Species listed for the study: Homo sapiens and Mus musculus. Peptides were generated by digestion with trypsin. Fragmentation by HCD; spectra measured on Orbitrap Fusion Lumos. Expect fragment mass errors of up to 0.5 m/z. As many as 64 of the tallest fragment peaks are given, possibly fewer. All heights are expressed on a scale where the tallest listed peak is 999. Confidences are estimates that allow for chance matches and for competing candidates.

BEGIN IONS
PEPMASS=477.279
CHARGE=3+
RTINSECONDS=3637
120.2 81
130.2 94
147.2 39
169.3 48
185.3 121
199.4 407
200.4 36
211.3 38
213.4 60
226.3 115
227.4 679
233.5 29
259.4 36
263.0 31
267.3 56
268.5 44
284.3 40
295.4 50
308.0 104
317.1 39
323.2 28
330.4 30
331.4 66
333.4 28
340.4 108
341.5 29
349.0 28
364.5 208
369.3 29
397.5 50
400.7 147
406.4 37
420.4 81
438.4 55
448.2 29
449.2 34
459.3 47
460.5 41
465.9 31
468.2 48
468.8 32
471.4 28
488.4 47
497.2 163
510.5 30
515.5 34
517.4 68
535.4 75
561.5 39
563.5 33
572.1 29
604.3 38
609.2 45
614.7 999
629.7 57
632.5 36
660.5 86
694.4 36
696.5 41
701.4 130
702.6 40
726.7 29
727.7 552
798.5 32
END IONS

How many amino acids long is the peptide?
13 amino acid residues.

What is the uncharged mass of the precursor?
It is 1428.815 Da, since (m/z − 1.00728) × 3 gives that value.

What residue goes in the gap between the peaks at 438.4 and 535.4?
A residue mass of 97.1, that of proline (P), matches the observed gap of 97.0.

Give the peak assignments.
147.2	y1 +K
333.4	y2 +W
604.3	y5 +SLA
701.4	y6 +P
798.5	y7 +P
497.2	y9(2+) +PP
213.4	b2 +VL
438.4	b4 +PQ
535.4	b5 +P
632.5	b6 +P
130.2	y1-NH3
420.4	b4-H2O
308.0	b6-H2O(2+)
185.3	a2
702.6	y6 M+1

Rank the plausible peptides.
VLPQPPPPSLAWK
Confidence in the match: almost certain
Other possibilities: none close

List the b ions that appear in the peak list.
b2, b4, b5 and b6.